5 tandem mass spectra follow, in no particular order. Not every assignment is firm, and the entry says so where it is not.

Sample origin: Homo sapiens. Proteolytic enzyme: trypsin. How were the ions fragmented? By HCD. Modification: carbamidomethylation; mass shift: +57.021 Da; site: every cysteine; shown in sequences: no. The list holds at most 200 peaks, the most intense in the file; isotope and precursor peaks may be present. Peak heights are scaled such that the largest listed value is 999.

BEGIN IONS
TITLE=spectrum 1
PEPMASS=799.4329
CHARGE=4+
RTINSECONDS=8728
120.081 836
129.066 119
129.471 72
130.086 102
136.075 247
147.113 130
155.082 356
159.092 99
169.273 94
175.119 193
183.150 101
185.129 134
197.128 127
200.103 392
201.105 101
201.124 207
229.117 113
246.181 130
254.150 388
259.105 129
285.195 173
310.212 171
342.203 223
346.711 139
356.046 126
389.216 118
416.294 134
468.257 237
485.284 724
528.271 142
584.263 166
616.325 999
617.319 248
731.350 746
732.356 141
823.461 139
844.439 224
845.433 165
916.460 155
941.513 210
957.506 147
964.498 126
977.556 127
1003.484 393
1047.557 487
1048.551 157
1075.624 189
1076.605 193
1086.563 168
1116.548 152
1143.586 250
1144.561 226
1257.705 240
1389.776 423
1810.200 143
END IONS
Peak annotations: 175.119 y1 +R, 485.284 y4 +PNV, 616.325 y5 +M, 731.350 y6 +D, 844.439 y7 +L, 1086.563 y9 +EL, 1143.586 y10 +G, 129.066 b2 +GA, 200.103 b3 +A, 1076.605 b11, 1389.776 b14 +LEA, 468.257 y4-NH3, 155.082 internal PG, 185.129 internal AL, 201.124 internal Q(+0.98)V-CO, 229.117 internal Q(+0.98)V, 254.150 internal PGV, 342.203 internal Q(+0.98)VL, 120.081 F immonium, 136.075 Y immonium, 201.105 b3 iso1, 732.356 y6 iso1
Interpretation: GAALATLIHQ(+0.98)VLEAPGVYVFGELLDMPNVR
ID confidence: 45%
Other candidates: GAALATLIHQVLEAPGVYVFGELLDMPNVR selected as M+1, probability 45%

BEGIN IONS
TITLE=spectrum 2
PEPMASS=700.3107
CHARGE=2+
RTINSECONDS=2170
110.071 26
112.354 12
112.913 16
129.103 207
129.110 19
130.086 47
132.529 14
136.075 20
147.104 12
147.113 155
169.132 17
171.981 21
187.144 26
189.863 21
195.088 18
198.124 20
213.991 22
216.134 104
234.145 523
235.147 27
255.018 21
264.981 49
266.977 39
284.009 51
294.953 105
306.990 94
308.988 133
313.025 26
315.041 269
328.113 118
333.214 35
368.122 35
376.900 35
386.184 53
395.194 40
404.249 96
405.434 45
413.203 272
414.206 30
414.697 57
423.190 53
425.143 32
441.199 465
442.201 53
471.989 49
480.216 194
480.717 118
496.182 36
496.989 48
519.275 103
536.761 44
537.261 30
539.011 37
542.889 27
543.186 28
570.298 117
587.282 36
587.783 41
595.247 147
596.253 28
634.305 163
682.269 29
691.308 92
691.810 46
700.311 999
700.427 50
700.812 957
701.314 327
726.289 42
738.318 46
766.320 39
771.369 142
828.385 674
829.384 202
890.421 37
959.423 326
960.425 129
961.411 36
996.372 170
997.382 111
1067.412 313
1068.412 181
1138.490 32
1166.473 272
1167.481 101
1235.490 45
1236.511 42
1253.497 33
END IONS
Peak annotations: 147.113 y1 +K, 234.145 y2 +S, 333.214 y3 +V, 404.249 y4 +A, 519.275 y5 +D, 634.305 y6 +D, 771.369 y7 +H, 386.184 y7²⁺, 828.385 y8 +G, 414.697 y8²⁺, 959.423 y9 +M, 480.216 y9²⁺, 536.761 y10²⁺ +L, 587.282 y11²⁺ +T, 328.113 b3 +(-17.03)-QDT, 441.199 b4 +L, 766.320 b7 +MGH, 996.372 b9 +DD, 1067.412 b10 +A, 1166.473 b11 +V, 1253.497 b12 +S, 129.103 y1-H2O, 130.086 y1-NH3, 216.134 y2-H2O, 423.190 b4-H2O, 1235.490 b12-H2O, 413.203 a4, 1138.490 a11, 691.308 p-H2O²⁺, 700.311 p²⁺, 195.088 internal GH, 368.122 internal HDD, 425.143 internal GHDD, 110.071 H immonium, 235.147 y2 iso1, 414.206 a4 iso1, 442.201 b4 iso1, 480.717 y9²⁺ iso1, 537.261 y10²⁺ iso1, 587.783 y11²⁺ iso1, 691.810 p-H2O²⁺ iso1, 700.812 p²⁺ iso1, 701.314 p²⁺ iso2, 829.384 y8 iso1, 960.425 y9 iso1, 997.382 b9 iso1, 1068.412 b10 iso1, 1167.481 b11 iso1
Interpretation: (-17.03)-QDTLMGHDDAVSK
ID confidence: 99%
Calculated mass: 1398.6085 Da
Order not fixed by the main ion series: Q1-D2

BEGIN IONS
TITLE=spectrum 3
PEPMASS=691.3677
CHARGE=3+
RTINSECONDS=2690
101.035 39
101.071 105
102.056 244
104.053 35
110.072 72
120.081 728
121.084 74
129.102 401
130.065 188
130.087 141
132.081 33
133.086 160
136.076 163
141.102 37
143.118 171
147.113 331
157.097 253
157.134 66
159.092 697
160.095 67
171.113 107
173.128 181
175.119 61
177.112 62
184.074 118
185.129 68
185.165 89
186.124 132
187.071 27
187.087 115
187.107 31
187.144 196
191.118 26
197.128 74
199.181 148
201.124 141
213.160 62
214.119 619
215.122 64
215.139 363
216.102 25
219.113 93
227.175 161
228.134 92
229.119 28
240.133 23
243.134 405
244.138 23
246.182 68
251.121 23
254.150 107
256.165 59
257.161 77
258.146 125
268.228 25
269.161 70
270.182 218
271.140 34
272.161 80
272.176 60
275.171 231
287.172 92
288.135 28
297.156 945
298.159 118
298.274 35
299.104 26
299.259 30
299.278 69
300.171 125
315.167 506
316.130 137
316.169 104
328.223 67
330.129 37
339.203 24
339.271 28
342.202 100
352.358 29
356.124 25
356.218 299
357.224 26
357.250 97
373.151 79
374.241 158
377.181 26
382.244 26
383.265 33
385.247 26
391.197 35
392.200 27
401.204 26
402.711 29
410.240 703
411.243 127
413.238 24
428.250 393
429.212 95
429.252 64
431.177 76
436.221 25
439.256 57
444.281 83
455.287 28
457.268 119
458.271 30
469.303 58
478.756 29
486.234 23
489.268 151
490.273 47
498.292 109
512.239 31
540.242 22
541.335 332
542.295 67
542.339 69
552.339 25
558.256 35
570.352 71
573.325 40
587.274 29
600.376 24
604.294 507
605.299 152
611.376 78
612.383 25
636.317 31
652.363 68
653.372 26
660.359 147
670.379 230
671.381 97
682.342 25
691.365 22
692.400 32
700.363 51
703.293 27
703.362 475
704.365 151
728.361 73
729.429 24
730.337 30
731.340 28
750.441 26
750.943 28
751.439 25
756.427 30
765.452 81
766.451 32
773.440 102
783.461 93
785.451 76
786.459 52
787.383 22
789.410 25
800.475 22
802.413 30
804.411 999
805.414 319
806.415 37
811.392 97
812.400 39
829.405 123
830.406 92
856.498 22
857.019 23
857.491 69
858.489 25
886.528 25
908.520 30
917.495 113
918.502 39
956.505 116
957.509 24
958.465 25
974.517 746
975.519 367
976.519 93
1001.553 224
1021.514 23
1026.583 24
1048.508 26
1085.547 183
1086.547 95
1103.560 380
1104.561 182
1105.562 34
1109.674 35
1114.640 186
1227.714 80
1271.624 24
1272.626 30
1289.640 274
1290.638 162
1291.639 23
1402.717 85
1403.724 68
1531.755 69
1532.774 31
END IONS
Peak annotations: 147.113 y1 +K, 275.171 y2 +Q, 374.241 y3 +V, 489.268 y4 +D, 604.294 y5 +D, 703.362 y6 +V, 804.411 y7 +T, 402.711 y7²⁺, 917.495 y8 +L, 974.517 y9 +G, 1103.560 y10 +E, 1289.640 y11 +W, 1402.717 y12 +L, 1531.755 y13 +E, 101.035 b1 +(+43.01)-G, 214.119 b2 +L, 315.167 b3 +T, 428.250 b4 +L, 541.335 b5 +I, 670.379 b6 +E, 783.461 b7 +L, 129.102 y1-H2O, 130.087 y1-NH3, 257.161 y2-H2O, 258.146 y2-NH3, 587.274 y5-NH3, 787.383 y7-NH3, 956.505 y9-H2O, 478.756 y9-H2O²⁺, 1085.547 y10-H2O, 1271.624 y11-H2O, 636.317 y11-H2O²⁺, 297.156 b3-H2O, 410.240 b4-H2O, 652.363 b6-H2O, 765.452 b7-H2O, 186.124 a2, 287.172 a3, 691.365 p³⁺, 143.118 internal GL-CO, 171.113 internal GL, 173.128 internal TV-CO, 187.071 internal EG, 187.144 internal LT-CO, 197.128 internal LT-H2O, 199.181 internal LI-CO, 201.124 internal TV, 215.139 internal LT, 227.175 internal LI, 228.134 internal VQ, 243.134 internal IE, 254.150 internal GLT-H2O, 272.161 internal GLT, 272.176 internal LW-CO, 288.135 internal WE-CO, 300.171 internal LW, 316.130 internal WE, 328.223 internal LTL, 330.129 internal VDD, 356.218 internal LIE, 373.151 internal WEG, 401.204 internal EGLT, 429.212 internal ELW, 431.177 internal TVDD, 457.268 internal TLIE, 469.303 internal LIEL, 486.234 internal LWEG, 542.295 internal IELW, 558.256 internal ELWE, 101.071 Q immonium, 102.056 E immonium, 159.092 W immonium, 160.095 W immonium iso1, 215.122 b2 iso1, 244.138 internal IE iso1, 298.159 b3-H2O iso1, 316.169 b3 iso1, 357.224 internal LIE iso1, 411.243 b4-H2O iso1, 429.252 b4 iso1, 458.271 internal TLIE iso1, 490.273 y4 iso1, 542.339 b5 iso1, 605.299 y5 iso1, 653.372 b6-H2O iso1, 671.381 b6 iso1, 704.365 y6 iso1, 766.451 b7-H2O iso1, 805.414 y7 iso1, 806.415 y7 iso2, 918.502 y8 iso1, 957.509 y9-H2O iso1, 975.519 y9 iso1, 976.519 y9 iso2, 1086.547 y10-H2O iso1, 1104.561 y10 iso1, 1105.562 y10 iso2, 1272.626 y11-H2O iso1, 1290.638 y11 iso1, 1291.639 y11 iso2, 1403.724 y12 iso1
Interpretation: (+43.01)-GLTLIELWEGLTVDDVQK
ID confidence: 99%
Calculated mass: 2071.0837 Da
Order not fixed by the main ion series: none

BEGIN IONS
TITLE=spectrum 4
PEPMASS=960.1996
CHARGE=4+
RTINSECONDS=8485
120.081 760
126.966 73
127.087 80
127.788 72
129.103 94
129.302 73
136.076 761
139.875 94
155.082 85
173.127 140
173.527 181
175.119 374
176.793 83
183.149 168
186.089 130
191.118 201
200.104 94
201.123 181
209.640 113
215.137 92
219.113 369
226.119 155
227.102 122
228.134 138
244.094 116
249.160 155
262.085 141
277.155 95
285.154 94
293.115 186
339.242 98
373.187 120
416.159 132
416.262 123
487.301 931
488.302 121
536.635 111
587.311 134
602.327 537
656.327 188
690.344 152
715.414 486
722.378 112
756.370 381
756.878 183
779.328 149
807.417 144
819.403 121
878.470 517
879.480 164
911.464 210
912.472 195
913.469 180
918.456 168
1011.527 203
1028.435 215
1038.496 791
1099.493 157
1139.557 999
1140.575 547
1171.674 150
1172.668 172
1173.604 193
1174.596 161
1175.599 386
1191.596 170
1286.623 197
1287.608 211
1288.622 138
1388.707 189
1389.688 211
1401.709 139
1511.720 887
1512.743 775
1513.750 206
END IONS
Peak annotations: 175.119 y1 +R, 416.262 y4 +GLA, 487.301 y5 +A, 602.327 y6 +D, 715.414 y7 +L, 878.470 y8 +Y, 1038.496 y9 +C, 1139.557 y10 +T, 1286.623 y11 +F, 1511.720 y14 +PGA, 756.370 y14²⁺, 277.155 b2 +IY, 690.344 b6, 819.403 b7 +E, 918.456 b8 +V, 249.160 a2, 127.087 internal PG-CO, 155.082 internal PG, 173.127 internal VT-CO, 186.089 internal GQ, 191.118 internal AF-CO, 201.123 internal VT, 219.113 internal AF, 226.119 internal QP, 228.134 internal QV, 244.094 internal DAG, 262.085 internal TC, 285.154 internal GQV, 293.115 internal YE, 373.187 internal PGAF, 120.081 F immonium, 136.076 Y immonium, 488.302 y5 iso1, 756.878 y14²⁺ iso1, 879.480 y8 iso1
Interpretation: IYEGQVEVTGDEYNVESIDGQPGAFTCYLDAGLAR selected as M+1
ID confidence: 90%
Calculated mass: 3835.7523 Da
Order not fixed by the main ion series: I1-Y2, E3-V6, T9-Q21, P22-A24, G32-A34

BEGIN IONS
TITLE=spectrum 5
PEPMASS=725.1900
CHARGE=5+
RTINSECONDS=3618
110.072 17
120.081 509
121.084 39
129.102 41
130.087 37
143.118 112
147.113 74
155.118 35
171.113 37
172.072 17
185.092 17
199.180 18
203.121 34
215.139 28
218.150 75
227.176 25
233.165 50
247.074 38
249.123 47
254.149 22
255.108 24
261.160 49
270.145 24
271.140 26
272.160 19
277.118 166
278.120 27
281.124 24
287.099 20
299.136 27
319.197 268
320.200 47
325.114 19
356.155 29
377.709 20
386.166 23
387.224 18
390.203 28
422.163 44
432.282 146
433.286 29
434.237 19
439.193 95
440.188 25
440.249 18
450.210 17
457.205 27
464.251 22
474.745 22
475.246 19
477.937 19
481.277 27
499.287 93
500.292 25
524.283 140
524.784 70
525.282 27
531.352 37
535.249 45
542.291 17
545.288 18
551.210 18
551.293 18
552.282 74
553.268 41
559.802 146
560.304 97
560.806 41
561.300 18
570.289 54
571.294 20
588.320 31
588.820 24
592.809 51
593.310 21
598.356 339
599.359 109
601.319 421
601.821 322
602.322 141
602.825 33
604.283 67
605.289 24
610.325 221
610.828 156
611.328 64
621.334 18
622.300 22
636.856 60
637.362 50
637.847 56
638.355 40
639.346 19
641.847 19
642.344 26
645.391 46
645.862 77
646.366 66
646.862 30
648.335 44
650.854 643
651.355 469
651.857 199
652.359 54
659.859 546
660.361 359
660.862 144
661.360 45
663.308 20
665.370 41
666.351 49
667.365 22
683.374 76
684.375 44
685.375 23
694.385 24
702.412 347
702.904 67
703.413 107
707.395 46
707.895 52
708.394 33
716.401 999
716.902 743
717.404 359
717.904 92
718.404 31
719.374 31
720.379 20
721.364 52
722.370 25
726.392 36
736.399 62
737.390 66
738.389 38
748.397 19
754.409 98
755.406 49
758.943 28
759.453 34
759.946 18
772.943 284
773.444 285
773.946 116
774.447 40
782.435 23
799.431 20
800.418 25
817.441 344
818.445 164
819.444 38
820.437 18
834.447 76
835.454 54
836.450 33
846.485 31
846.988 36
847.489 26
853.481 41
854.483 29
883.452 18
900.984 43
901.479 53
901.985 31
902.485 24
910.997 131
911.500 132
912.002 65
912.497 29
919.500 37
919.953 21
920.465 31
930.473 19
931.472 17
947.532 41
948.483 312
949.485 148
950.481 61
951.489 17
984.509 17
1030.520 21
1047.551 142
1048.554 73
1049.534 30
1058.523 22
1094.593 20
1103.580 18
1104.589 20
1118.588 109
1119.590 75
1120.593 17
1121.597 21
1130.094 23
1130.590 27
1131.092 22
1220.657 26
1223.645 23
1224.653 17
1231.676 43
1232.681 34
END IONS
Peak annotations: 147.113 y1 +K, 218.150 y2 +A, 319.197 y3 +T, 432.282 y4 +I, 531.352 y5 +V, 645.391 y6 +N, 702.412 y7 +G, 817.441 y8 +D, 948.483 y9 +M, 474.745 y9²⁺, 1047.551 y10 +V, 524.283 y10²⁺, 1118.588 y11 +A, 559.802 y11²⁺, 1231.676 y12 +L, 900.984 y18²⁺, 129.102 y1-H2O, 130.087 y1-NH3, 799.431 y8-H2O, 800.418 y8-NH3, 930.473 y9-H2O, 551.293 b11-H2O²⁺, 707.895 b14-H2O²⁺, 254.149 internal ATV-H2O, 271.140 internal GNV, 272.160 internal ATV, 281.124 internal PSN-H2O, 287.099 internal DGN, 299.136 internal PSN, 356.155 internal PSNG, 386.166 internal DGNV, 387.224 internal TSVV, 390.203 internal LFE, 450.210 internal PSHQ, 457.205 internal PSNGT, 570.289 internal PSNGTL, 110.072 H immonium, 120.081 F immonium, 121.084 F immonium iso1, 320.200 y3 iso1, 433.286 y4 iso1, 475.246 y9²⁺ iso1, 524.784 y10²⁺ iso1, 525.282 y10²⁺ iso2, 560.304 y11²⁺ iso1, 560.806 y11²⁺ iso2, 571.294 internal PSNGTL iso1, 703.413 y7 iso1, 708.394 b14-H2O²⁺ iso1, 818.445 y8 iso1, 819.444 y8 iso2, 901.479 y18²⁺ iso1, 901.985 y18²⁺ iso2, 902.485 y18²⁺ iso3, 931.472 y9-H2O iso1, 949.485 y9 iso1, 950.481 y9 iso2, 951.489 y9 iso3, 1048.554 y10 iso1, 1119.590 y11 iso1, 1120.593 y11 iso2, 1121.597 y11 iso3, 1232.681 y12 iso1
Interpretation: (+42.01)-GITSVVPSHQATVLLFEPSNGTLLAVMDGNVITAK
ID confidence: 90%
Calculated mass: 3620.9124 Da
Order not fixed by the main ion series: G1-E17, P18-L23